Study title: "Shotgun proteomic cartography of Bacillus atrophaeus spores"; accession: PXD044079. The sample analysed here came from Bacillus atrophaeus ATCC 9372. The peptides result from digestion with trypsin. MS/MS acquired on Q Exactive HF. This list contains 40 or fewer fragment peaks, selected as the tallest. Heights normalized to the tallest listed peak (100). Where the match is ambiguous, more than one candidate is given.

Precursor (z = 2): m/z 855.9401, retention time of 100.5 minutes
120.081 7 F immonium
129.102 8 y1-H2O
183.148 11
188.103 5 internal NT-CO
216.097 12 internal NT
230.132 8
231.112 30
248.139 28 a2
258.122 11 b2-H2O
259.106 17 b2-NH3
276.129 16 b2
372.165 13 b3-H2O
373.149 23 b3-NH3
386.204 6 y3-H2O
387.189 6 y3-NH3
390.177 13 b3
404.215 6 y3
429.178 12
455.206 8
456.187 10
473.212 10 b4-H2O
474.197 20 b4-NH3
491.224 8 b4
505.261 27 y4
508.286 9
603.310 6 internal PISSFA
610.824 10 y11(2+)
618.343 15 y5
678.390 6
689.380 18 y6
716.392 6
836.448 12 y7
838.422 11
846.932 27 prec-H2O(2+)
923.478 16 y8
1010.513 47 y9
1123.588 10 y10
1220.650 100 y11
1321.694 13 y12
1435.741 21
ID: QFNTPISSFALTQEK
Posterior probability: 99%
Modifications: none | Formula: C77H119N19O25 | Theoretical neutral mass: 1709.8625 Da | Precursor error: +1.9 ppm | Matched intensity: 79% | Protein match: FAD dependent acyl-CoA dehydrogenase (BATR1942_14330, A0ABN3ZFG1) | Precursor neutral mass: 1709.866 Da